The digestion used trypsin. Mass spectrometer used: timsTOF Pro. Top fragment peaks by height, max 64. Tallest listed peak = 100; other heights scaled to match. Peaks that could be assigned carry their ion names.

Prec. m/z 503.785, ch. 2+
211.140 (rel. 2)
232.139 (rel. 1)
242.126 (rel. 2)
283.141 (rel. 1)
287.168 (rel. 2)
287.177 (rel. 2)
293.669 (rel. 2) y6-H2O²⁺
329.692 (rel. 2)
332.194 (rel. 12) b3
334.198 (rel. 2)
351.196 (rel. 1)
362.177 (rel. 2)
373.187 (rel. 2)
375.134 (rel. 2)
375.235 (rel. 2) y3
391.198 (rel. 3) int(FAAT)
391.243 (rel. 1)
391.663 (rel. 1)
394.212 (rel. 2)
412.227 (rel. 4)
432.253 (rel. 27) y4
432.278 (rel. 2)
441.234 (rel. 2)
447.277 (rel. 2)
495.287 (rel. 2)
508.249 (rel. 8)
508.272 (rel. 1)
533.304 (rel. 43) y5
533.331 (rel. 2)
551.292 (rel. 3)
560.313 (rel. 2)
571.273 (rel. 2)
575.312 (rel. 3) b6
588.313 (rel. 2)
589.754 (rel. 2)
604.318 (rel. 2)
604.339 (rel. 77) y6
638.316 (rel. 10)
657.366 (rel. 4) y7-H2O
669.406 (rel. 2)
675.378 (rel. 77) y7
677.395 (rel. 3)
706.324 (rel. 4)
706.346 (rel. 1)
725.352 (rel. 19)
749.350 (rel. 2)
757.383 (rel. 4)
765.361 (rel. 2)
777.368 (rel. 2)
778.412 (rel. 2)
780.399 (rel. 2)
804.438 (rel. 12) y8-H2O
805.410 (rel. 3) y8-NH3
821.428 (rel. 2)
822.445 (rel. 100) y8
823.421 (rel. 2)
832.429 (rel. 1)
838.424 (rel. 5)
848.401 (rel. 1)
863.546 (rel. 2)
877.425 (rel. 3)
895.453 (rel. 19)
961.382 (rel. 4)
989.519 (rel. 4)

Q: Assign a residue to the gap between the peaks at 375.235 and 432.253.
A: A gap of 57.018 fits glycine (G), residue mass 57.021.

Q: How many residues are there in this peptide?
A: Length: 10 residues.

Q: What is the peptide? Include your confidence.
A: AIFAATGVTR (prob. 0.99)

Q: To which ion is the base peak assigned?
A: The ion y8 gives the peak at m/z 822.445; it corresponds to the last 8 residues (FAATGVTR), charge 1+.